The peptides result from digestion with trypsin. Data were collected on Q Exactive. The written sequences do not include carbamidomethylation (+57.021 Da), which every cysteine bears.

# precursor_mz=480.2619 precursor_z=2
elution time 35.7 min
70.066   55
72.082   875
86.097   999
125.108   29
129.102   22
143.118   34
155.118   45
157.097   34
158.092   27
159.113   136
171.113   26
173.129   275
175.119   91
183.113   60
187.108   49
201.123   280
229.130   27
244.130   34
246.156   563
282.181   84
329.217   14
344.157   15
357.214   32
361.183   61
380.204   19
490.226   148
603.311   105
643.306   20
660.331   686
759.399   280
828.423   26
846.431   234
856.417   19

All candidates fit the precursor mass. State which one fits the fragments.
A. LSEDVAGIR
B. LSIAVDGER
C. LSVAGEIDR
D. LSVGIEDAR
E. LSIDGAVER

D - LSVGIEDAR. Totals of matched b and y ions: 5 for A, 6 for B, 6 for C, 11 for D and 5 for E.

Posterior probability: 0.99
Fragment assignments: imm. V (72.082), imm. L/I (86.097), internal VG-CO (129.102), internal GI-CO (143.118), internal VG (157.097), y1-NH3 (158.092), internal SV-CO (159.113), internal GI (171.113), a2 (173.129), y1 (175.119), b2-H2O (183.113), internal SV (187.108), b2 (201.123), y2-NH3 (229.130), internal SVG (244.130), y2 (246.156), b3-H2O (282.181), a4 (329.217), y3-NH3 (344.157), b4 (357.214), y3 (361.183), y7^2 (380.204), y4 (490.226), y5 (603.311), y6-NH3 (643.306), y6 (660.331), y7 (759.399), y8-H2O (828.423), y8 (846.431)